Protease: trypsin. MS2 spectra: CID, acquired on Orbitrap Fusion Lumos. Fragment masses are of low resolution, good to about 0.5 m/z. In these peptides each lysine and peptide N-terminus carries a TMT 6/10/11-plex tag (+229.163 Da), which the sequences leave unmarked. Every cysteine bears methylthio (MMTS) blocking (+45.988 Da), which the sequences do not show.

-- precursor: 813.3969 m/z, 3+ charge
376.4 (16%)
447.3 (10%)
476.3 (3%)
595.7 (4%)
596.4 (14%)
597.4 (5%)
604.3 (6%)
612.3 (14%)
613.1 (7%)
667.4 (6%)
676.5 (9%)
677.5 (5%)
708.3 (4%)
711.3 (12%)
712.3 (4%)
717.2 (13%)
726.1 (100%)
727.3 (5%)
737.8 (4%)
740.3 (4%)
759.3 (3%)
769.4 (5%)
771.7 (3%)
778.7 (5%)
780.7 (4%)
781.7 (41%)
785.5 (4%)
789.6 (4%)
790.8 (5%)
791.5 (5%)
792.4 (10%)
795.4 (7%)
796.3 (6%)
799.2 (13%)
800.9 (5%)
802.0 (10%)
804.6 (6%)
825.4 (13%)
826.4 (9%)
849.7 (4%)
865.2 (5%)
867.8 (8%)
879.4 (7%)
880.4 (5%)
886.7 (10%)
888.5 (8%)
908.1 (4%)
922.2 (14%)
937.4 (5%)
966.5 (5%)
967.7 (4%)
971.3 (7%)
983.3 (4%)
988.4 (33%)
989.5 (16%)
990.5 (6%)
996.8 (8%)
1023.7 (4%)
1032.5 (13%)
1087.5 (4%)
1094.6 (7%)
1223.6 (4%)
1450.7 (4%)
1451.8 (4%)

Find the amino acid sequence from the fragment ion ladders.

Precursor m/z = 813.3969, charge = 3+, neutral mass = 2437.169 Da.

y series, C-terminal end first, starting from the mass of water plus a proton (19.018):
y1 376.4: +357.4 = K(+229.16)
y2 447.3: +70.9 = A
y3 596.4: +149.1 = C(+45.99)
y4 711.3: +114.9 = D
y5 825.4: +114.1 = N
y6 988.4: +163.0 = Y
y7 1087.5: +99.1 = V
Gap between the last y ion and the whole peptide (MH+): 1350.7 = a stretch that the mass alone does not identify

The b series goes from the N-terminus, and its starting value is a proton (1.007):
b2 476.3: +475.3 = a gap (could be C(+45.99) + P, or D + M, or F + V, or M(+15.99) + V, after taking off the terminal +229.16, in either order)
b3 604.3: +128.0 = Q
b ion 879.4: +275.1 = a gap (could be F + Q, or M(+15.99) + Q, in either order)
b ion 966.5: +87.1 = S
b ion 1094.6: +128.1 = Q
b ion 1223.6: +129.0 = E
b ion 1450.7: +227.1 = a gap (could be A + R, or L/I + N, or Q + V, in either order)

Across the two ladders, b 1223.6 to the complement of y 1087.5: 128.1 = Q

From these steps alone: [475.3]Q[275.1]SQEQVYNDCAK.

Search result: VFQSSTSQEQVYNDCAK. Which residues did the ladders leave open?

475.3 = (tmt)-VF (calculated 475.300)
275.1 = SST (calculated 275.112)
Its calculated mass is 2437.166 Da, and the precursor gives 2437.169.

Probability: 99%
Fragment assignments:
* 726.1 = b11^2
* 988.4 = y6
* 376.4 = y1
* 989.5 = y6 isotope
* 922.2 = b14^2
* 612.3 = b9^2
* 596.4 = y3
* 825.4 = y5
* 711.3 = y4
* 447.3 = y2
* 826.4 = y5 isotope
* 676.5 = b10^2
* 1094.6 = b8
* 879.4 = b6
* 667.4 = b10-H2O^2
* 604.3 = b3
* 597.4 = y3 isotope
* 966.5 = b7
* 880.4 = b6 isotope
* 1223.6 = b9
* 712.3 = y4 isotope
* 1451.8 = b11 isotope
* 1450.7 = b11
* 967.7 = b7 isotope
* 1087.5 = y7
* 476.3 = b2